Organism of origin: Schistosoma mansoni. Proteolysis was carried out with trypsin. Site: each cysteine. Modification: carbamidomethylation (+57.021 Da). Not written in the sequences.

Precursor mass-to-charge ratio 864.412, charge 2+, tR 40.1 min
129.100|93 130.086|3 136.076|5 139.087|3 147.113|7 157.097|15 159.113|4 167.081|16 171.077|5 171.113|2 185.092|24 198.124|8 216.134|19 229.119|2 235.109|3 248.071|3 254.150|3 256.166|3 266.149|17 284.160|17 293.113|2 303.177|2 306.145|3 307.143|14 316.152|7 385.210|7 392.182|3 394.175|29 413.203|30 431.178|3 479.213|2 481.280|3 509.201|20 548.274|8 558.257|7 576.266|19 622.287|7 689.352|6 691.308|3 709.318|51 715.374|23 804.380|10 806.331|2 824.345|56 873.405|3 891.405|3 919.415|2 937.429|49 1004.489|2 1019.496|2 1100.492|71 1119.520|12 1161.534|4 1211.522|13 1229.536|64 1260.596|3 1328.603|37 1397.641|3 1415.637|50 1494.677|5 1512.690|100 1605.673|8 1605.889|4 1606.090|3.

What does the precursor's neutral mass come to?
1726.809 Da, i.e. (m/z − 1.00728) × 2.

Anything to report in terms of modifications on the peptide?
Negative.

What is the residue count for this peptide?
15 residues in total.

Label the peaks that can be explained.
130.086 (y1-NH3+); 136.076 (immonium Y); 147.113 (y1+); 157.097 (internal PS-CO); 167.081 (internal PS-H2O); 185.092 (internal PS); 198.124 (b2-H2O+); 216.134 (b2+); 229.119 (internal VE); 248.071 (internal SC); 266.149 (internal PSV-H2O); 284.160 (internal PSV); 293.113 (internal EY); 307.143 (y2+); 316.152 (internal SVE); 392.182 (internal VEY); 394.175 (y3+); 413.203 (internal PSVE); 431.178 (internal DSLD); 479.213 (internal SVEY); 481.280 (b5-H2O+); 509.201 (y4+); 576.266 (internal PSVEY); 622.287 (y5+); 689.352 (internal PSVEYI); 691.308 (y6-H2O+); 709.318 (y6+); 806.331 (y7-H2O+); 824.345 (y7+); 919.415 (y8-H2O+); 937.429 (y8+); 1019.496 (b9+); 1100.492 (y9+); 1211.522 (y10-H2O+); 1229.536 (y10+); 1328.603 (y11+); 1415.637 (y12+); 1494.677 (y13-H2O+); 1512.690 (y13+)

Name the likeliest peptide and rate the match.
SKPSVEYIDSLDSCK
Certainty: 99%

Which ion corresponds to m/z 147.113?
Ion: y1+. m/z: 147.113. Corresponds to the last residue (K), charge 1+.

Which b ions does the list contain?
b2 and b9.